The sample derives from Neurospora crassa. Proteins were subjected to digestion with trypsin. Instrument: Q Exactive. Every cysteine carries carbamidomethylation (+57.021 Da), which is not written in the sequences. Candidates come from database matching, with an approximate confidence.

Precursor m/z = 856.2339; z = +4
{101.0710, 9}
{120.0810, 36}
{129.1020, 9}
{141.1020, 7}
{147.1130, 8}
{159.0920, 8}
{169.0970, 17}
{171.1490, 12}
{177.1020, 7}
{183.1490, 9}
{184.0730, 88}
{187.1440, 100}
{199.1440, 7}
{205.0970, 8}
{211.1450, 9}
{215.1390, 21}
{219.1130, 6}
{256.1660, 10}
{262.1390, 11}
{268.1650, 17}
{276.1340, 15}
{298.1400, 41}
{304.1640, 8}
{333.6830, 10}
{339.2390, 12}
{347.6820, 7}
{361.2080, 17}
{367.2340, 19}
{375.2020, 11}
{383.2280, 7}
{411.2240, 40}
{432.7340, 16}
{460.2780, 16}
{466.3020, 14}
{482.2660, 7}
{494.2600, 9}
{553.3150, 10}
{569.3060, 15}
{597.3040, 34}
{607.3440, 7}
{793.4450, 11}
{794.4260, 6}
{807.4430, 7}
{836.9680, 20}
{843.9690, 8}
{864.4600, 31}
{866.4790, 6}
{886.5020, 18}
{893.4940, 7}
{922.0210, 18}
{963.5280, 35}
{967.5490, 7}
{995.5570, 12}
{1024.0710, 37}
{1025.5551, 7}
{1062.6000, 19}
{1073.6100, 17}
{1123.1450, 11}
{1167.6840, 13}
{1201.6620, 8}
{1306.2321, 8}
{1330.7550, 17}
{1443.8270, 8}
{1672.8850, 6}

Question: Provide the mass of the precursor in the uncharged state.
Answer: M = (m/z − 1.00728) × 4 = 3420.906 Da.

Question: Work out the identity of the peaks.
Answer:
- 147.1130: y1 +K
- 262.1390: y2 +D
- 361.2080: y3 +V
- 460.2780: y4 +V
- 967.5490: y8
- 1167.6840: y10 +SI
- 1330.7550: y11 +Y
- 1443.8270: y12 +I
- 793.4450: y14(2+) +AA
- 836.9680: y15(2+) +S
- 886.5020: y16(2+) +V
- 922.0210: y17(2+) +A
- 995.5570: y18(2+) +F
- 1024.0710: y19(2+) +G
- 1073.6100: y20(2+) +V
- 1123.1450: y21(2+) +V
- 1306.2321: y25(2+)
- 215.1390: b2 +TI
- 383.2280: b4 +PA
- 129.1020: y1-H2O
- 494.2600: b5-H2O
- 607.3440: b6-H2O
- 187.1440: a2
- 141.1020: int(PA-CO)
- 169.0970: int(PA)
- 171.1490: int(VV-CO)
- 177.1020: int(GF-CO)
- 183.1490: int(IP-CO)
- 199.1440: int(VV)
- 205.0970: int(GF)
- 211.1450: int(IP)
- 219.1130: int(FA)
- 256.1660: int(GVV)
- 268.1650: int(PLG)
- 276.1340: int(GFA)
- 298.1400: int(PAE)
- 304.1640: int(VGF)
- 367.2340: int(PLGV)
- 375.2020: int(VGFA)
- 411.2240: int(IPAE)
- 466.3020: int(PLGVV)
- 597.3040: int(PAELW)
- 120.0810: immonium F
- 159.0920: immonium W

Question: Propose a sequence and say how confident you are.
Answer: TIPAELWPLGVVVGFAVSAAIYSITRHLVVDK
ID confidence: 99%